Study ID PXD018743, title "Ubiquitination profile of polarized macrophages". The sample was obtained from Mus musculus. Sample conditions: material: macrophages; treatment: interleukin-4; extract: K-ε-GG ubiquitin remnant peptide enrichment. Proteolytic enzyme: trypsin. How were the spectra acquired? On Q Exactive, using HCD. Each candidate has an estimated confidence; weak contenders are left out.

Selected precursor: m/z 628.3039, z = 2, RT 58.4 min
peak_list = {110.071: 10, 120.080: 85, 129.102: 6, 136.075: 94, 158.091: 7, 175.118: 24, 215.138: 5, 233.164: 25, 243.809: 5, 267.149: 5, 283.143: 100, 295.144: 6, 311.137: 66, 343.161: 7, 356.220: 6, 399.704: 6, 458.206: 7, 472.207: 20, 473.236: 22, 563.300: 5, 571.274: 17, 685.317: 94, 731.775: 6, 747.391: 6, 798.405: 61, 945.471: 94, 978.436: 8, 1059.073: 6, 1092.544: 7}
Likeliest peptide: YFFINVC[Carbamidomethyl]HR, 99%
Calculated monoisotopic mass: 1254.5968 Da; Precursor mass error: -2.8 ppm; Bond coverage: 7 of 8; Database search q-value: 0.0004; Organism: Mus musculus; Observed mass: 1254.593 Da; Residues the ladder does not order: C7-H8
Annotation: y1 175.12, y3 472.21, y4 571.27, y5 685.32, y5^2+ 343.16, y6 798.41, y6^2+ 399.70, y7 945.47, y7^2+ 473.24, y8 1092.54, b2 311.14, b3 458.21, y1-NH3 158.09, a2 283.14, FF-CO internal 267.15, FF internal 295.14, Imm-H 110.07, Imm-F 120.08, Imm-Y 136.08